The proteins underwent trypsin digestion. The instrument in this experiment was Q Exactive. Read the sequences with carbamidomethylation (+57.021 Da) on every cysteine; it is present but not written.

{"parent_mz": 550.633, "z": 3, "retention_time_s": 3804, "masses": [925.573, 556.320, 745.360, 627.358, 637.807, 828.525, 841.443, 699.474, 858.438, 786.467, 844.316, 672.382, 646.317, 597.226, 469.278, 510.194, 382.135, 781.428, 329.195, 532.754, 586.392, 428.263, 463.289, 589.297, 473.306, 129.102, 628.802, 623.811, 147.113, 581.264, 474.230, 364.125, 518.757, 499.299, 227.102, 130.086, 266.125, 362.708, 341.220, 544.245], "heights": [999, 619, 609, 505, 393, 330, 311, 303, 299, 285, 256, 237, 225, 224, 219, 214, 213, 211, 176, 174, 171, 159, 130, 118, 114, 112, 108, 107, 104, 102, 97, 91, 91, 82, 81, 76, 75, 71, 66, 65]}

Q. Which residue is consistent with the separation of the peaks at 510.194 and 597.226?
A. gap=87.032; residue=serine (S); residue mass=87.032

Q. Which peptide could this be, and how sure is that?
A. DEHQSKPEILNLVK
Probability correct: 99%
Not ruled out: none in contention

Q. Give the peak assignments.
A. y1-H2O = 129.10, y1-NH3 = 130.09, y1 = 147.11, internal-PE = 227.10, internal-HQ = 266.13, internal-ILN = 341.22, b3-H2O = 364.13, b3 = 382.14, y8²⁺ = 463.29, y12³⁺ = 469.28, y4 = 473.31, b4 = 510.19, b9²⁺ = 532.75, y5 = 586.39, b10²⁺ = 589.30, b5 = 597.23, b11-NH3²⁺ = 637.81, b11²⁺ = 646.32, y6 = 699.47, y7 = 828.53, y8 = 925.57